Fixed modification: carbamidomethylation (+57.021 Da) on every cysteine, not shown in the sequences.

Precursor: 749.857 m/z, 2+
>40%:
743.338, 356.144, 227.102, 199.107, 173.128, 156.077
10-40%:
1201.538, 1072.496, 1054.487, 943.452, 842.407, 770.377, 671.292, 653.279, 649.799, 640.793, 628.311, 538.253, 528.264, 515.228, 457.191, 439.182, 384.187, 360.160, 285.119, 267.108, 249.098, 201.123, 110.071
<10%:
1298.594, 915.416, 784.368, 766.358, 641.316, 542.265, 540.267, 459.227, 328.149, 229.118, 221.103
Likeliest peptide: SLPEETVDLMVEH - 99%
Modifications: none | Elemental formula: C64H103N15O24S | Share of listed intensity explained: 84% | Taxon: Homo sapiens | Order taken from the database: S1-L2
Annotated peaks: 110.071 [imm H] | 156.077 [y_1] | 173.128 [a_2] | 199.107 [int(PE-CO)] | 201.123 [b_2] | 227.102 [int(PE)] | 229.118 [int(DL)] | 267.108 [y_2-H2O] | 285.119 [y_2] | 356.144 [int(PEE)] | 360.160 [int(DLM)] | 384.187 [y_3] | 457.191 [int(PEET)] | 459.227 [int(VDLM)] | 515.228 [y_4] | 538.253 [b_5-H2O] | 628.311 [y_5] | 640.793 [y_11-H2O^2+] | 649.799 [y_11^2+] | 743.338 [y_6] | 842.407 [y_7] | 943.452 [y_8] | 1054.487 [y_9-H2O] | 1072.496 [y_9] | 1201.538 [y_10] | 1298.594 [y_11]

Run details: Species sampled: Homo sapiens. The experiment used HCD for fragmentation.